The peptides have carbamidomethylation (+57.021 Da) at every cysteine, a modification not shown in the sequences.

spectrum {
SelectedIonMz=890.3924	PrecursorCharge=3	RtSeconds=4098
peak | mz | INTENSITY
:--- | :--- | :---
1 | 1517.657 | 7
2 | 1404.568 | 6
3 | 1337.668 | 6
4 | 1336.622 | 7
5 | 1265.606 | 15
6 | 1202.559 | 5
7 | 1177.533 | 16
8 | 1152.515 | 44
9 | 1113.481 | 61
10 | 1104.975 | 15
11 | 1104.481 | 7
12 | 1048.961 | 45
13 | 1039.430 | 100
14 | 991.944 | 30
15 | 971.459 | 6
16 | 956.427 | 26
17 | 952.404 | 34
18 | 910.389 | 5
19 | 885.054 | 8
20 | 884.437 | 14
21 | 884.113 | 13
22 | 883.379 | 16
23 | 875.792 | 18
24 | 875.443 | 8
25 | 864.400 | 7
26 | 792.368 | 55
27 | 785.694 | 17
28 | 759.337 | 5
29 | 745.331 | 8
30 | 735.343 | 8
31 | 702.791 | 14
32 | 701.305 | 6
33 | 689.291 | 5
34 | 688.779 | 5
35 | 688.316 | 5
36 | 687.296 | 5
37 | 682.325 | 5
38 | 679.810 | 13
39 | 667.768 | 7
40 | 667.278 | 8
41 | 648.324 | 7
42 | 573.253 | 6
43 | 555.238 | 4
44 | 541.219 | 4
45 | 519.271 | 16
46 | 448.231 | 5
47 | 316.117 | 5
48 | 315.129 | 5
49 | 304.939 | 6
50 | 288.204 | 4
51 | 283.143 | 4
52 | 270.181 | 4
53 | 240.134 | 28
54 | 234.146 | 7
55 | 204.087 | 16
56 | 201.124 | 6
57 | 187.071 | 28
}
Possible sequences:
1) DAEKENAFYQDALLSCGSEACLR plus a sodium ion in place of a proton (+21.982 Da), site not determined (probable, 90%)
Observed mass: 2668.155 Da
Peaks accounted for: {"y2": 288.204, "y3": 448.231, "y4": 519.271, "y5": 648.324, "y6": 735.343, "y7": 792.368, "y8": 952.404, "y9": 1039.430, "y10": 1152.515, "y11": 1265.606, "y12": 1336.622, "y16^2+": 956.427, "y17^2+": 991.944, "y18^2+": 1048.961, "y19^2+": 1113.481, "y20^2+": 1177.533, "b2": 187.071, "b3": 316.117, "b5": 573.253, "b6": 687.296, "b11^2+": 667.278, "b12": 1404.568, "b12^2+": 702.791, "b13": 1517.657, "b13^2+": 759.337, "y19-18^2+": 1104.481, "y19-17^2+": 1104.975, "b5-18": 555.238, "LS internal": 201.124, "ENA internal": 315.129}

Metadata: Sample organism: Dreissena polymorpha. Protein digestion was performed with trypsin. Instrument used: Q Exactive HF.